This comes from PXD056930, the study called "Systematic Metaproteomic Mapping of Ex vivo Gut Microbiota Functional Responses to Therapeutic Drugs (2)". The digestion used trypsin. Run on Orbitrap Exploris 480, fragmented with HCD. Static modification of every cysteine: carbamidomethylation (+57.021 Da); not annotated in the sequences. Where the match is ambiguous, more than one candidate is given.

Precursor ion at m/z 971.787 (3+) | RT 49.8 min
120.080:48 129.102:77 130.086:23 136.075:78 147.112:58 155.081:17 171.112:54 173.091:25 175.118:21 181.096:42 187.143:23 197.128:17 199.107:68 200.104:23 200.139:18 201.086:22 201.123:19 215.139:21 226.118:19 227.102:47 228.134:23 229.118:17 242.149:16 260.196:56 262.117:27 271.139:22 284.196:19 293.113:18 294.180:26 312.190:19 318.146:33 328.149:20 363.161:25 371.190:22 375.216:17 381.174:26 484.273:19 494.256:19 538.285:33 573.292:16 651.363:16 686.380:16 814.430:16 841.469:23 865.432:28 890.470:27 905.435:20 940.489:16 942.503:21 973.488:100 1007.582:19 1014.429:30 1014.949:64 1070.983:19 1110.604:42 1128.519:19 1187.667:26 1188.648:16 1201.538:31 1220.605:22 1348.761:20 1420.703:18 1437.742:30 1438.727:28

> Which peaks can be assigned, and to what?
- imm(Y), 136.08
- y1-H2O, 129.10
- y1, 147.11
- y2, 260.20
- imm(F), 120.08
- y4, 538.29
- y20²⁺, 1201.54
- y17²⁺, 1014.43
- int(PTI-H2O), 294.18
- b4-H2O, 381.17
- a2, 173.09
- y1-NH3, 130.09
- b2, 201.09
- y9, 1220.61
- y18²⁺, 1070.98
- int(PTI), 312.19
- b5-H2O, 494.26
- y11, 1420.70
- y3, 375.22
- y5, 651.36
- y6, 814.43
- int(PTIFNI), 686.38

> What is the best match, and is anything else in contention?
EAPTIFNIGSTSDCAEYDKYIYDLK 0.99

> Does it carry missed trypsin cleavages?
n = 1; after K19.

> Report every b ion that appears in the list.
b2.